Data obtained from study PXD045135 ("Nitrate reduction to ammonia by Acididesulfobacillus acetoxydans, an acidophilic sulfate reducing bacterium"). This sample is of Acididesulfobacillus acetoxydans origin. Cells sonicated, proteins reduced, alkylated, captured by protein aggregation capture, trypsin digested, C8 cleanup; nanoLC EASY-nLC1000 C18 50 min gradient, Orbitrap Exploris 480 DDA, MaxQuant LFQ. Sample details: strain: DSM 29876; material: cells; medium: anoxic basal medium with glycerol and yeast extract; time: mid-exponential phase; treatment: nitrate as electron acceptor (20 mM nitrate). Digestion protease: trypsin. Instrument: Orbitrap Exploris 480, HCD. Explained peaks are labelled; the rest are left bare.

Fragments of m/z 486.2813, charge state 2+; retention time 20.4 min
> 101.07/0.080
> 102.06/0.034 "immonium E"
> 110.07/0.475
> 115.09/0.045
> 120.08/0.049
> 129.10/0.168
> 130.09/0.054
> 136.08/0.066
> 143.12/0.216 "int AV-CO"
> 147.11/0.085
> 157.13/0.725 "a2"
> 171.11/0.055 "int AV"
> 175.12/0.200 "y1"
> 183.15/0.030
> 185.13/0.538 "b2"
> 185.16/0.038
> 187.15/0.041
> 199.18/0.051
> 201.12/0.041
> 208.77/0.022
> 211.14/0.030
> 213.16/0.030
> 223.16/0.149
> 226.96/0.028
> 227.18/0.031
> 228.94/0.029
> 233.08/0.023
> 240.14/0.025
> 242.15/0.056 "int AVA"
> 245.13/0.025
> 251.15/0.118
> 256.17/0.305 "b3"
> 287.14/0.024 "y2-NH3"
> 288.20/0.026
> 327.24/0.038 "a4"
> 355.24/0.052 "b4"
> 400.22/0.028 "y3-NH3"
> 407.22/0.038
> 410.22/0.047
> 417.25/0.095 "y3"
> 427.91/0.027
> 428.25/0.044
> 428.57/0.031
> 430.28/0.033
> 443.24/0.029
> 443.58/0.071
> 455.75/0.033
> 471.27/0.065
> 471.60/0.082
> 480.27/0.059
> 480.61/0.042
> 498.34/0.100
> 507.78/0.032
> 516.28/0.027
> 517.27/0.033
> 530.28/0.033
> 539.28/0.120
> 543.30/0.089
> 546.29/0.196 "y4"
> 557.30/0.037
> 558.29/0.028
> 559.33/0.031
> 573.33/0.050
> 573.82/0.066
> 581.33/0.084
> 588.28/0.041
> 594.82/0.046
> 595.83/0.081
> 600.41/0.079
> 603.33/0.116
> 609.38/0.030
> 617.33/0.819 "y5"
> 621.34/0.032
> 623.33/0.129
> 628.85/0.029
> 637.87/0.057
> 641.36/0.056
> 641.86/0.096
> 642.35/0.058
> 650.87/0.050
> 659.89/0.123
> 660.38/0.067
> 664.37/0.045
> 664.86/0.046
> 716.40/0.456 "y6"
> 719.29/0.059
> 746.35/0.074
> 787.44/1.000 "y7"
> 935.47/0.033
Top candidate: ALAVAELER, 99%
Molecular formula: C42H74N12O14
Theoretical neutral mass: 970.5447 Da
Error: +3.4 ppm
Backbone bonds with an ion: 6 of 8
Protein: DNA helicase-like protein (DEACI_0032, A0A8S0WR66)
Location: 1066-1074
Taxon: Acididesulfobacillus acetoxydans
Observed mass: 970.548 Da
Stretches of unproven order: A1-L2, L7-E8